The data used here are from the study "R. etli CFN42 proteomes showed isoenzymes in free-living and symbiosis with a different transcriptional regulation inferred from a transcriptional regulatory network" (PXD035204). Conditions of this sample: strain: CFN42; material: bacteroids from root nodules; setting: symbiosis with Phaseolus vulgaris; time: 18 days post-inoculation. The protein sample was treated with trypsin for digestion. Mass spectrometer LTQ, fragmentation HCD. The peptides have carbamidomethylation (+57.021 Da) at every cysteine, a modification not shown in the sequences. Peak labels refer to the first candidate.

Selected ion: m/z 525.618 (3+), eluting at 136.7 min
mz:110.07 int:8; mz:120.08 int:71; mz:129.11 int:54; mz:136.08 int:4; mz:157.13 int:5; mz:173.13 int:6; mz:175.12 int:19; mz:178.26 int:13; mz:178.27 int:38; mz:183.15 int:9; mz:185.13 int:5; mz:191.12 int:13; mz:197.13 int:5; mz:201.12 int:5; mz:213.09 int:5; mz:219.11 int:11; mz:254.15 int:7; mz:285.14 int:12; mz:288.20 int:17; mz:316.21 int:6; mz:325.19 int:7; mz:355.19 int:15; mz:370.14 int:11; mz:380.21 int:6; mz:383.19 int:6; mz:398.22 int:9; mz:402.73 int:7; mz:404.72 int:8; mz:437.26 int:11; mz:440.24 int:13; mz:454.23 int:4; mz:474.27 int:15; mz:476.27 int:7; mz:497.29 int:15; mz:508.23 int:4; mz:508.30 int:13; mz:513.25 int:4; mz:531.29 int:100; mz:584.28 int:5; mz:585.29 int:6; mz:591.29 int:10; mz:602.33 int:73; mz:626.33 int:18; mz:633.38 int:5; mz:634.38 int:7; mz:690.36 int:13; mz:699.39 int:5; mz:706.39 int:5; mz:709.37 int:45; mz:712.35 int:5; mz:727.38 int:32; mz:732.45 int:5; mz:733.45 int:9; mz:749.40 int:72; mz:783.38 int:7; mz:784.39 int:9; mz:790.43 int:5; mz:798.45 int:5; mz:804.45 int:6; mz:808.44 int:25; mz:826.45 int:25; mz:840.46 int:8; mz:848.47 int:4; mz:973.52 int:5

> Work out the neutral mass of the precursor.
That works out to 1573.832 Da: (m/z − 1.00728) × 3.

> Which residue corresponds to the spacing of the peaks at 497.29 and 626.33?
The residue mass of glutamate (E) is 129.04, which matches the gap of 129.04.

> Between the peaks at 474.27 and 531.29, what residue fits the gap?
The observed gap, 57.02, agrees with the residue mass of glycine (G), 57.02.

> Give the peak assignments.
y1 (175.12), y2 (288.20), y4 (474.27), y5 (531.29), y6 (602.33), y7 (749.40), y8 (848.47), b2 (285.14), b3 (398.22), b4 (497.29), b5 (626.33), b6 (727.38), b7 (826.45), b8 (973.52), b3-H2O (380.21), b6-H2O (709.37), b6-H2O^2+ (355.19), b7-H2O (808.44), b7-H2O^2+ (404.72), a6 (699.39), a7 (798.45), int(TV-CO) (173.13), int(FA-CO) (191.12), int(TV) (201.12), int(FA) (219.11), Imm-H (110.07), Imm-F (120.08)

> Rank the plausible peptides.
HFLVETVFAGGEIR
Conf.: high
Competing matches: none in contention
Further peaks fit a co-eluting peptide: HEFVAQAVVDGLMR (3+, m/z 524.61): y4 (476.27), b4 (513.25), b5 (584.28), y5 (591.29), y6 (690.36), b6 (712.35), b7 (783.38)